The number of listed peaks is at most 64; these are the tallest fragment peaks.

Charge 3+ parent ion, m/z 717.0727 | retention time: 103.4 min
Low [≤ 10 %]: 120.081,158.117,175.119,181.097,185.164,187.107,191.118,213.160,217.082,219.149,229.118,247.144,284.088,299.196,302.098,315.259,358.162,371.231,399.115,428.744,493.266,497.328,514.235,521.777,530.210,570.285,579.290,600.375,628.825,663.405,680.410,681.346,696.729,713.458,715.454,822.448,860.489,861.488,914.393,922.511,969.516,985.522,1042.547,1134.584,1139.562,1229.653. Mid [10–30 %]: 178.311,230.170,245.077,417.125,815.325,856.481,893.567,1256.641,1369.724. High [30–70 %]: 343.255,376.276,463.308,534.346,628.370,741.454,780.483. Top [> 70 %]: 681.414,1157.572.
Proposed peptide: [+229.1629]-LPGMIDEGDVLVFASK[+229.1629]
Conf.: 99%
Calculated monoisotopic mass: 2148.1906 Da
Error: +2.6 ppm
Matched intensity: 82%
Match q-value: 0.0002
Measured neutral mass: 2148.196 Da
Residues whose order the peaks leave open: P2-G3
Annotation:
120.08,imm F
185.16,int. VL-CO
213.16,int. VL
217.08,int. DE-CO
219.15,int. VF-CO
229.12,int. ID
230.17,cleaved tag
245.08,int. DE
247.14,int. VF
284.09,int. DEG-H2O
302.10,int. DEG
315.26,a1
343.26,b1
358.16,int. IDE
376.28,y1
417.13,int. DEGD
463.31,y2
497.33,b3
514.24,int. PGMID
534.35,y3
600.38,a4
628.37,b4
663.41,y4-H2O
681.41,y4
713.46,a5
741.45,b5
780.48,y5
856.48,b6
893.57,y6
985.52,b7
1042.55,b8
1139.56,b9-H2O
1157.57,b9
1256.64,b10
1369.72,b11

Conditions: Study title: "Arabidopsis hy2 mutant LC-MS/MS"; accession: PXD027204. Sample source (organism): Arabidopsis thaliana. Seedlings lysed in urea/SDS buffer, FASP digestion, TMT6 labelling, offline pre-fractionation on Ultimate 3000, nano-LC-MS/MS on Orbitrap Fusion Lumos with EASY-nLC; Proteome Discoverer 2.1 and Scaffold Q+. The sample: strain: Col-4; material: seedlings; genotype: wild type; medium: half-strength Murashige and Skoog, 1% sucrose, agar; fraction: 5. Digestion: trypsin. MS instrument: Orbitrap Fusion Lumos | fragmentation: HCD.